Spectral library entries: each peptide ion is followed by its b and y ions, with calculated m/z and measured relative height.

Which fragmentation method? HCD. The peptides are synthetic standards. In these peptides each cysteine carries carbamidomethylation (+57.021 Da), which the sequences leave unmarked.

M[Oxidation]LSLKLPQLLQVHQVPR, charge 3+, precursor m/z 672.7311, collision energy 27
    175.119,0.412 "y1"
    186.124,0.103 "y3++"
    261.127,0.351 "b2"
    272.172,0.268 "y2"
    318.682,0.278 "y5++"
    371.240,0.134 "y3"
    432.246,0.134 "y7++"
    464.270,0.124 "b8++"
    499.299,0.289 "y4"
    520.812,0.268 "b9++"
    577.354,0.155 "b10++"
    589.338,0.082 "b5"
    636.358,0.763 "y5"
    641.384,0.258 "b11++"
    657.886,1.000 "y11++"
    702.422,0.206 "b6"
    714.428,0.351 "y12++"
    735.426,0.371 "y6"
    759.447,0.155 "b13++"
    778.475,0.381 "y13++"
    823.477,0.124 "b14++"
    835.017,0.258 "y14++"
    863.485,0.361 "y7"
    873.011,0.227 "b15++"
    878.533,0.691 "y15++"
    927.533,0.124 "b8"
    1040.617,0.144 "b9"
    1153.701,0.103 "b10"
    1314.764,0.093 "y11"

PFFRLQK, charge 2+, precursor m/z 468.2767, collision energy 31
    147.113,0.180 "y1"
    245.128,0.210 "b2"
    274.653,0.020 "b4++"
    275.171,0.030 "y2"
    331.195,0.020 "b5++"
    388.255,0.030 "y3"
    395.224,0.070 "b6++"
    419.750,0.060 "y6++"
    544.357,0.060 "y4"
    548.298,0.090 "b4"
    661.382,0.080 "b5"
    691.425,0.830 "y5"
    789.441,0.160 "b6"
    838.493,1.000 "y6"

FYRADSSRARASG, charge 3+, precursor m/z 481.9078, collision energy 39
    163.071,0.150 "y2"
    309.178,0.020 "y6++"
    311.139,0.030 "b2"
    327.156,0.040 "b5++"
    352.694,0.040 "y7++"
    390.210,0.050 "y4"
    396.210,1.000 "y8++"
    453.723,0.030 "y9++"
    461.247,0.280 "y5"
    467.240,0.090 "b3"
    489.242,0.190 "y10++"
    492.238,0.050 "b8++"
    527.757,0.020 "b9++"
    538.277,0.070 "b4"
    653.304,0.450 "b5"
    740.336,0.030 "b6"

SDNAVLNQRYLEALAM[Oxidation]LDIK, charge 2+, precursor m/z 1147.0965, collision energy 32
    147.113,0.366 "y1"
    260.197,1.000 "y2"
    317.109,0.146 "b3"
    375.224,0.317 "y3"
    388.146,0.537 "b4"
    487.215,0.219 "b5"
    488.308,0.244 "y4"
    600.299,0.073 "b6"
    635.343,0.146 "y5"
    702.349,0.146 "b12++"
    706.380,0.195 "y6"
    737.868,0.390 "b13++"
    794.410,0.122 "b14++"
    819.464,0.049 "y7"
    829.928,0.122 "b15++"
    890.502,0.098 "y8"
    903.446,0.049 "b16++"
    989.046,0.024 "y17++"
    998.501,0.098 "b9"
    1019.544,0.049 "y9"
    1046.067,0.171 "y18++"
    1132.628,0.024 "y10"
    1161.565,0.098 "b10"
    1274.649,0.146 "b11"
    1403.691,0.293 "b12"
    1474.729,0.195 "b13"
    1587.812,0.317 "b14"
    1658.850,0.219 "b15"
    1693.894,0.024 "y14"
    1805.885,0.024 "b16"

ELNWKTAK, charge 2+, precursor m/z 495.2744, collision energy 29
    147.113,0.390 "y1"
    218.150,0.200 "y2"
    243.134,0.200 "b2"
    317.190,0.030 "y5++"
    319.198,0.390 "y3"
    357.177,0.110 "b3"
    374.211,0.330 "y6++"
    430.753,0.260 "y7++"
    447.293,0.440 "y4"
    543.256,0.020 "b4"
    633.372,0.550 "y5"
    671.351,0.020 "b5"
    747.415,1.000 "y6"
    772.399,0.020 "b6"
    843.436,0.080 "b7"
    860.499,0.060 "y7"

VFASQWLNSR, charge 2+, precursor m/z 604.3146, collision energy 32
    175.119,0.060 "y1"
    247.144,0.550 "b2"
    262.151,0.060 "y2"
    318.181,0.120 "b3"
    376.194,0.160 "y3"
    405.213,0.020 "b4"
    445.728,0.010 "y7++"
    489.278,0.250 "y4"
    533.272,0.010 "b5"
    554.780,0.020 "y9++"
    675.357,0.470 "y5"
    803.416,0.210 "y6"
    890.448,0.540 "y7"
    961.485,1.000 "y8"
    1108.553,0.120 "y9"

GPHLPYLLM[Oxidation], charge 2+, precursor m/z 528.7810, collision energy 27
    166.053,1.000 "y1"
    279.137,0.390 "y2"
    292.140,0.050 "b3"
    389.716,0.070 "b7++"
    392.221,0.030 "y3"
    405.224,0.170 "b4"
    446.258,0.030 "b8++"
    652.337,0.050 "y5"
    665.341,0.110 "b6"
    778.425,0.550 "b7"
    891.509,0.610 "b8"

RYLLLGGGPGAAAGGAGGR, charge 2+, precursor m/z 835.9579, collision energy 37
    175.119,0.390 "y1"
    289.162,0.110 "y3"
    417.220,0.110 "y5"
    433.256,0.120 "b3"
    464.274,0.130 "b9++"
    492.785,0.150 "b10++"
    545.279,0.110 "y7"
    546.340,0.140 "b4"
    616.316,0.150 "y8"
    659.424,0.210 "b5"
    773.467,0.170 "b7"
    830.488,0.360 "b8"
    841.427,0.330 "y11"
    898.449,0.210 "y12"
    955.470,0.270 "y13"
    984.562,0.210 "b10"
    1012.492,1.000 "y14"
    1055.600,0.160 "b11"
    1125.576,0.760 "y15"
    1126.637,0.240 "b12"
    1197.674,0.190 "b13"
    1238.660,0.340 "y16"
    1254.695,0.130 "b14"
    1351.744,0.220 "y17"
    1496.797,0.150 "b18"
    1514.807,0.560 "y18"

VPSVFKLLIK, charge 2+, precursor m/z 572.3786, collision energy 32
    147.113,0.100 "y1"
    197.128,0.070 "b2"
    260.197,0.040 "y2"
    284.160,0.070 "b3"
    373.281,0.030 "y3"
    383.229,0.010 "b4"
    430.802,0.010 "y7++"
    474.318,0.080 "y8++"
    486.365,0.040 "y4"
    522.844,1.000 "y9++"
    614.460,0.040 "y5"
    761.528,0.160 "y6"
    771.476,0.020 "b7"
    860.597,0.090 "y7"
    884.560,0.040 "b8"
    947.629,0.260 "y8"
    997.644,0.020 "b9"
    1044.682,0.080 "y9"

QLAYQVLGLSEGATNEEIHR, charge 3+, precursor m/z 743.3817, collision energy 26
    175.119,0.333 "y1"
    242.150,0.333 "b2"
    312.178,0.167 "y2"
    621.789,0.333 "y11++"
    706.842,0.667 "y13++"
    763.384,1.000 "y14++"
    797.390,0.167 "y6"
    812.918,0.500 "y15++"
    873.483,0.333 "b8"
    876.947,0.333 "y16++"
    898.438,0.333 "y7"
    958.479,0.333 "y17++"
    993.998,0.500 "y18++"
    1026.496,0.333 "y9"
    1242.571,0.333 "y11"

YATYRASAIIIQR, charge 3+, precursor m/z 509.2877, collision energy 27
    175.119,0.030 "y1"
    208.634,0.020 "y3++"
    235.108,0.130 "b2"
    265.176,0.040 "y4++"
    303.178,0.060 "y2"
    321.719,0.010 "y5++"
    416.262,0.220 "y3"
    442.717,0.020 "b8++"
    514.322,0.010 "y9++"
    529.346,0.250 "y4"
    595.854,0.090 "y10++"
    642.430,0.050 "y5"
    646.378,1.000 "y11++"
    681.896,0.500 "y12++"
    713.467,0.020 "y6"
    813.389,0.020 "b7"
    884.426,0.140 "b8"
    997.510,0.090 "b9"
    1110.594,0.010 "b10"

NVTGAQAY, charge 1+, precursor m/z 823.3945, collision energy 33
    182.081,0.620 "y1"
    214.119,1.000 "b2"
    315.166,0.390 "b3"
    372.188,0.250 "b4"
    381.177,0.360 "y3"
    443.225,0.700 "b5"
    571.283,0.310 "b6"
    610.283,0.190 "y6"
    642.321,0.180 "b7"

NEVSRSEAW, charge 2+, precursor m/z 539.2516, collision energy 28
    205.097,0.540 "y1"
    244.093,0.600 "b2"
    276.134,0.220 "y2"
    343.161,0.180 "b3"
    401.688,0.030 "b7++"
    417.709,0.020 "y7++"
    430.193,0.010 "b4"
    437.207,0.030 "b8++"
    492.209,0.020 "y4"
    586.294,0.040 "b5"
    648.310,0.070 "y5"
    673.326,0.020 "b6"
    735.342,0.730 "y6"
    802.369,0.250 "b7"
    834.410,1.000 "y7"
    873.406,0.530 "b8"
    963.453,0.050 "y8"

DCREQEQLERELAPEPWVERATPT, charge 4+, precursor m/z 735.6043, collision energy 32
    120.066,0.030 "y1"
    217.118,0.870 "y2"
    318.166,0.040 "y3"
    409.659,0.010 "b6++"
    432.166,0.010 "b3"
    473.688,0.010 "b7++"
    491.884,0.030 "b11+++"
    528.777,0.420 "y9++"
    545.304,0.050 "y5"
    553.258,0.010 "b13+++"
    561.209,0.020 "b4"
    672.802,0.030 "b10++"
    674.347,0.230 "y6"
    689.267,0.020 "b5"
    723.001,0.010 "b17+++"
    737.323,0.140 "b11++"
    773.415,0.420 "y7"
    793.865,0.190 "b12++"
    798.407,0.020 "y14++"
    818.310,0.030 "b6"
    829.384,0.900 "b13++"
    836.750,0.010 "y21+++"
    851.071,0.060 "b20+++"
    874.750,0.060 "b21+++"
    877.910,0.040 "b14++"
    908.433,0.340 "b22+++"
    942.431,1.000 "b15++"
    959.495,0.180 "y8"
    990.958,0.020 "b16++"
    1056.547,0.180 "y9"
    1083.997,0.040 "b17++"